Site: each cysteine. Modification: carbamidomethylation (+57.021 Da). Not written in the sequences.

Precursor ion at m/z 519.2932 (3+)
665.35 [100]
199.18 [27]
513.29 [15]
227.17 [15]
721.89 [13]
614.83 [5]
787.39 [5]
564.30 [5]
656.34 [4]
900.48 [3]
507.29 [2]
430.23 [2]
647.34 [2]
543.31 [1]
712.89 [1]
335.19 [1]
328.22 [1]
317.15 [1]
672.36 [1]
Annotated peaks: y12^2 at 665.35 | a2 at 199.18 | precursor-H2O^3 at 513.29 | b2 at 227.17 | y13^2 at 721.89 | y11^2 at 614.83 | y7 at 787.39 | y10^2 at 564.30 | y12-H2O^2 at 656.34 | y8 at 900.48 | y9^2 at 507.29 | internal ITTN at 430.23 | b5 at 543.31 | y13-H2O^2 at 712.89 | y3 at 335.19 | b3 at 328.22 | internal TTN at 317.15 | y6 at 672.36
Putative peptide: IITTNLIDSHLSTK
Probability correct: 99%
Molecular formula: C68H118N18O23
Calculated mass: 1554.8617 Da
Error: -2.5 ppm

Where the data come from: The sample: run type: standard. Precursor fragmentation: HCD. These are synthetic peptides, not a digest.